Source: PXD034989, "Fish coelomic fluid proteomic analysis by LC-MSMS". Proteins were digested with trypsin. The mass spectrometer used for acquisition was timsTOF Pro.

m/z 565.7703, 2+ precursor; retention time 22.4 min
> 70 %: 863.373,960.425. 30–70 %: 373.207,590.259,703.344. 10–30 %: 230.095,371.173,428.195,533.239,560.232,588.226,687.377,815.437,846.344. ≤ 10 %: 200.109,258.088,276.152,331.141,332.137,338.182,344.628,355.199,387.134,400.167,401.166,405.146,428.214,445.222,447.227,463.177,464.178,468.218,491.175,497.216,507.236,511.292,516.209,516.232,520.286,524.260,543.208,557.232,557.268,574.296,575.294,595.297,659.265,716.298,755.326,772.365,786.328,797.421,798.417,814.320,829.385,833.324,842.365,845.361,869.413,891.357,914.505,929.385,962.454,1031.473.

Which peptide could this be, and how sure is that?
#1 VAPC[+57.0215]LGC[+57.0215]PEK [very high]

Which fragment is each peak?
ion	m/z
int. PC[+57.0215]-CO	230.095
int. PC[+57.0215]	258.088
y2	276.152
int. C[+57.0215]LG	331.141
y3-H2O	355.199
int. PC[+57.0215]L	371.173
y3	373.207
int. C[+57.0215]PE	387.134
b4	428.195
int. C[+57.0215]LGC[+57.0215]	491.175
y4-NH3	516.209
y9²⁺	516.232
y4	533.239
int. PC[+57.0215]LGC[+57.0215]	588.226
y5	590.259
y6	703.344
y7-H2O	845.361
y7-NH3	846.344
y7	863.373
y8	960.425
y9	1031.473

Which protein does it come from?
Kininogen-1-like (LOC113065197, A0A6P6M6M8, Carassius auratus), residues 138 to 147; it is shared, with other genes numbering 10.

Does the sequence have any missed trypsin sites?
The peptide contains none.

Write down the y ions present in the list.
y2, y3, y4, y5, y6, y7, y8 and y9.